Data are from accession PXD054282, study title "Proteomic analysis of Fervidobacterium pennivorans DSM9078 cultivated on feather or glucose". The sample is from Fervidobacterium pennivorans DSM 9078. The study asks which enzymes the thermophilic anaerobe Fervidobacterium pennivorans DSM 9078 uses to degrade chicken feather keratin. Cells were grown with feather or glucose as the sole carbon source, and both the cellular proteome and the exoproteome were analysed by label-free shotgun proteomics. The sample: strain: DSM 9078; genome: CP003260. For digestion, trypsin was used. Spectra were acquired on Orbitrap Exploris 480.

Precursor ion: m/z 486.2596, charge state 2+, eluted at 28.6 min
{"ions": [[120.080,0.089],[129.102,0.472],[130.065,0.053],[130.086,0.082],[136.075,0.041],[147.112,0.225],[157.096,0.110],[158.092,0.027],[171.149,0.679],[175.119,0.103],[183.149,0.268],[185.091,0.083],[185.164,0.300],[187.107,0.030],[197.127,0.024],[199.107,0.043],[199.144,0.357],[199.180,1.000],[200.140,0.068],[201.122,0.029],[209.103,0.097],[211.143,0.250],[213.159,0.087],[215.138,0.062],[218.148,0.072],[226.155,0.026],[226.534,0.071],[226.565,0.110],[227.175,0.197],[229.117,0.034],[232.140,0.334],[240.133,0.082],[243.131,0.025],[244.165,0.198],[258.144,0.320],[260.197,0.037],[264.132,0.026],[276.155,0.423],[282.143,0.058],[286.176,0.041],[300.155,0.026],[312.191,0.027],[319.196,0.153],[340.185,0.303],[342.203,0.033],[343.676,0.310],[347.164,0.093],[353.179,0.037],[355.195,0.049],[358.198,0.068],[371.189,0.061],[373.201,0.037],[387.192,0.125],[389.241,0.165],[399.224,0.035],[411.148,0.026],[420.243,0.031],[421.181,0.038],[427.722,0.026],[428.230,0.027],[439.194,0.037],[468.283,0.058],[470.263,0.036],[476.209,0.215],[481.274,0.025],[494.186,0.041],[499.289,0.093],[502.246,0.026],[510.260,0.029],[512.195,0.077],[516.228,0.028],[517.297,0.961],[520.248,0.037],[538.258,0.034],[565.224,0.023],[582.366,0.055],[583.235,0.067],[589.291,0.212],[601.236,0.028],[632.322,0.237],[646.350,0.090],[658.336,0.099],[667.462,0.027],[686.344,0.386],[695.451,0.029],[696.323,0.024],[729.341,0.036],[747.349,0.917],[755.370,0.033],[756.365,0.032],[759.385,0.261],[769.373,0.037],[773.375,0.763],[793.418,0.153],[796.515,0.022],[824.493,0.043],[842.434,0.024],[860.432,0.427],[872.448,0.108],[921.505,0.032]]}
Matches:
  VVSPIEDGR, confident
Modifications: none
Calculated monoisotopic mass: 970.5084 Da
Mass error: -3.8 ppm
Explained intensity: 29%
Protein: Protein translocase subunit SecD (secD, H9UE72)
Peptide ends: one end was not made by the enzyme
Stretches of unproven order: none
What each peak is:
158.092  y1-NH3
171.149  a2
175.119  y1
199.144  b2
232.140  y2
286.176  b3
340.185  int(PIE)
343.676  y6 2+
347.164  y3
387.192  y7 2+
427.722  y8-H2O 2+
476.209  y4
589.291  y5
686.344  y6
755.370  y7-H2O
773.375  y7
872.448  y8